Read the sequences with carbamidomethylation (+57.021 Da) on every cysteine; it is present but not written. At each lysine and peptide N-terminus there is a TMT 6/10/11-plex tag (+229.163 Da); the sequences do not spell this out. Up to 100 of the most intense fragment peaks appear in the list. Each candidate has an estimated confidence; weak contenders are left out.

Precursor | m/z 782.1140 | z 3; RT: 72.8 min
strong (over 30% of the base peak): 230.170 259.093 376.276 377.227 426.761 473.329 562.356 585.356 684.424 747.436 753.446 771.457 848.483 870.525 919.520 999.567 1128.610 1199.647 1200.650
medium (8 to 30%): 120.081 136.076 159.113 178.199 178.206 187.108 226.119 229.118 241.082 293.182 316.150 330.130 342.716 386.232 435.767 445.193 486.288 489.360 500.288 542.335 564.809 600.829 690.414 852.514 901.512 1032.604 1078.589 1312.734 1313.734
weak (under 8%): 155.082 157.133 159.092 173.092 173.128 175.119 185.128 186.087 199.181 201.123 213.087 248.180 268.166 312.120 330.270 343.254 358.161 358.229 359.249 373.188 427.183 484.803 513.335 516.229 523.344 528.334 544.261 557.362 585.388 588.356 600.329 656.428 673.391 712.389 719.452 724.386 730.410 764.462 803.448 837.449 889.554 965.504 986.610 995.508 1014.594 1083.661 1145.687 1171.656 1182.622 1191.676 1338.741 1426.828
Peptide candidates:
1. QQVVSVEEALLATGQWK [high]
PTMs: only the fixed ones | Formula: C100[13C]8H176N24[15N]2O31 | Calculated monoisotopic mass: 2343.3204 Da | Mass error: -0.1 ppm | Explained intensity: 71% | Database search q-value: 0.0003
Fragment assignments: 155.082 -> int(AT-H2O) | 157.133 -> int(AL-CO) | 159.092 -> immonium W | 159.113 -> int(VS-CO) | 173.092 -> int(AT) | 185.128 -> int(AL) | 186.087 -> int(GQ) | 187.108 -> int(VS) | 201.123 -> int(VE-CO) | 229.118 -> int(VE) | 230.170 -> intact tag | 241.082 -> int(EE-H2O) | 259.093 -> int(EE) | 312.120 -> int(EEA-H2O) | 316.150 -> int(SVE) | 330.130 -> int(EEA) | 358.161 -> int(VEE) | 358.229 -> b1 | 359.249 -> y1-NH3 | 376.276 -> y1 | 445.193 -> int(SVEE) | 486.288 -> b2 | 557.362 -> a3 | 562.356 -> y2 | 585.356 -> b3 | 656.428 -> a4 | 673.391 -> y10 2+ | 684.424 -> b4 | 690.414 -> y3 | 730.410 -> y4-NH3 | 747.436 -> y4 | 753.446 -> b5-H2O | 771.457 -> b5 | 848.483 -> y5 | 852.514 -> b6-H2O | 870.525 -> b6 | 901.512 -> y6-H2O | 919.520 -> y6 | 999.567 -> b7 | 1014.594 -> y7-H2O | 1032.604 -> y7 | 1128.610 -> b8 | 1145.687 -> y8 | 1171.656 -> a9 | 1182.622 -> b9-NH3 | 1199.647 -> b9 | 1200.650 -> b9 13C | 1312.734 -> b10 | 1313.734 -> b10 13C

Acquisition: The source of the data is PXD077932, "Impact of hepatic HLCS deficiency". Organism: Mus musculus. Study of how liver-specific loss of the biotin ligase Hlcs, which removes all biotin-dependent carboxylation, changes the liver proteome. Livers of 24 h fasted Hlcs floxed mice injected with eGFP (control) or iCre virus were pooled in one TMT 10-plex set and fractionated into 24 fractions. Sample conditions: run type: fraction series; material: liver; genotype: Hlcs floxed; time: 24 h fasted; tmt mix: eGFP-injected control and iCre-injected Hlcs liver knockout; fraction: 8. The protein sample was treated with trypsin for digestion. Mass spectrometer: Orbitrap Fusion Lumos. Fragmentation method: HCD.